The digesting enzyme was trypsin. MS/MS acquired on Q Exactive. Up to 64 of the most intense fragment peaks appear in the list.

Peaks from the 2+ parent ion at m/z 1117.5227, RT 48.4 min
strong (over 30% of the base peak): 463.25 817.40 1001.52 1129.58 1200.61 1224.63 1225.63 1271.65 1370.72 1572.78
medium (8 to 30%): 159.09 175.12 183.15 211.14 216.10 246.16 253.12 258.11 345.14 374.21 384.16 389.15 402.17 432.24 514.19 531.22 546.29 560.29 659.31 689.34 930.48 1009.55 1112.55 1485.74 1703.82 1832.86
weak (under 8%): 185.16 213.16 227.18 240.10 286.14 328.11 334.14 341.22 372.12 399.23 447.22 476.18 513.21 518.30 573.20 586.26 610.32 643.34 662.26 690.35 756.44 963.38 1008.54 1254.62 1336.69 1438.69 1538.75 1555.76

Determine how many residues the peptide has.
Residue count: 19.

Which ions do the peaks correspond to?
175.12 -> y(1) +R; 246.16 -> y(2) +A; 432.24 -> y(3) +W; 560.29 -> y(4) +Q; 689.34 -> y(5) +E; 817.40 -> y(6) +Q; 930.48 -> y(7) +L; 1001.52 -> y(8) +A; 1129.58 -> y(9) +Q; 1200.61 -> y(10) +A; 1271.65 -> y(11) +A; 1370.72 -> y(12) +V; 1485.74 -> y(13) +D; 1572.78 -> y(14) +S; 1703.82 -> y(15) +M; 1832.86 -> y(16) +E; 402.17 -> b(3) +WSQ; 531.22 -> b(4) +E; 662.26 -> b(5) +M; 1112.55 -> y(9)-NH3; 1254.62 -> y(11)-NH3; 1555.76 -> y(14)-NH3; 384.16 -> b(3)-H2O; 513.21 -> b(4)-H2O; 514.19 -> b(4)-NH3; 216.10 -> int. SQ; 240.10 -> int. QE-H2O; 258.11 -> int. QE; 286.14 -> int. DVA; 345.14 -> int. SQE; 389.15 -> int. QEM; 476.18 -> int. SQEM; 159.09 -> imm W

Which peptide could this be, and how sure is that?
1) WSQEMSDVAAQALQEQWAR [high, 99%]

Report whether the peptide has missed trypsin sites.
Zero.

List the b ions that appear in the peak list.
b3, b4 and b5.

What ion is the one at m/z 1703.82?
The peak at m/z 1703.82 is the ion y(15), which here means the last 15 residues (MSDVAAQALQEQWAR), charge 1+.